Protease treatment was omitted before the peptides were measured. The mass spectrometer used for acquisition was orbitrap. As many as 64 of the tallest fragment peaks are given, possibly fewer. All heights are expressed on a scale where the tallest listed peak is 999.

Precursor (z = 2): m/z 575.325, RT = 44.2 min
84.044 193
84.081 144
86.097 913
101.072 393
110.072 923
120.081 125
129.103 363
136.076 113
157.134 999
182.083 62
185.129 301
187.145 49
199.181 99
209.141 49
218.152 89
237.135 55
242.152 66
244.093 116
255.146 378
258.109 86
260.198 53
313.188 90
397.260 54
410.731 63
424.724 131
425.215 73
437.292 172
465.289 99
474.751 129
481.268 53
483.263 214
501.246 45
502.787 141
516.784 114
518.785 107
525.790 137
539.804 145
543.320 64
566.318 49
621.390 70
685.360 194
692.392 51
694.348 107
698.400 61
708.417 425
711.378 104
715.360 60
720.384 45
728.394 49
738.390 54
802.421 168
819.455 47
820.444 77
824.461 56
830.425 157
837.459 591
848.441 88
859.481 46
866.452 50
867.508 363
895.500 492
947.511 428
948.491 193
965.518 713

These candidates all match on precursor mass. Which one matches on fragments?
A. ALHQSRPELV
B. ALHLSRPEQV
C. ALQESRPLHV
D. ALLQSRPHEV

ALQESRPLHV, labeled C.

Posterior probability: 0.99
Identified fragments: y2+ = 255.146 | y5+ = 621.390 | y6+ = 708.417 | y7+ = 837.459 | y8+ = 965.518 | y8++ = 483.263 | y9++ = 539.804 | b2+ = 185.129 | b3+ = 313.188 | b6+ = 685.360 | b8+ = 895.500 | b9++ = 516.784 | y2-H2O+ = 237.135 | y7-H2O+ = 819.455 | y8-H2O+ = 947.511 | y8-NH3+ = 948.491 | y8-NH3++ = 474.751 | a2+ = 157.134 | a8+ = 867.508 | precursor-H2O++ = 566.318 | LQ internal = 242.152 | QE internal = 258.109 | QESR internal = 501.246 | immonium E-H2O = 84.044 | immonium L/I = 86.097 | immonium Q = 101.072 | immonium H = 110.072